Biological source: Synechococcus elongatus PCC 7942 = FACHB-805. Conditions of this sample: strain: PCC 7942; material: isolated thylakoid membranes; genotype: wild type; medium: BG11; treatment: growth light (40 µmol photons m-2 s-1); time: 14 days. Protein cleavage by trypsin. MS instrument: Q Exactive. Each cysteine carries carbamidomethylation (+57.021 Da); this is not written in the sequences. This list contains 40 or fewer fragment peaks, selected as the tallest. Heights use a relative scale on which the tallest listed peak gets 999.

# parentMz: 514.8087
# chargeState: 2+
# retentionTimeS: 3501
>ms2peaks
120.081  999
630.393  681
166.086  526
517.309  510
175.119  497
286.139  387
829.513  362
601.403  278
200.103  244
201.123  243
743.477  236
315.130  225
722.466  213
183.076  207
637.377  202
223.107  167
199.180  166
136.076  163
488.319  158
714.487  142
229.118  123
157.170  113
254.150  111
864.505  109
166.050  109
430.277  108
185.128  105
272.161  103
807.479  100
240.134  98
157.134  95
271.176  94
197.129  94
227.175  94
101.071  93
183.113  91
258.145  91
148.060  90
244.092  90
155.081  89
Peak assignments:
101.071  imm Q
175.119  y1
183.076  b2-NH3
200.103  b2
271.176  y2-NH3
315.130  b3
488.319  y4
601.403  y5
714.487  y6
829.513  y7
Best hit: AQDILSLIR (0.99)
Formula: C45H81N13O14
Theoretical neutral mass: 1027.6026 Da
Precursor error: +0.2 ppm
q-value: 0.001
Organism: Synechococcus elongatus
Order not fixed by the main ion series: A1-Q2, S6-I8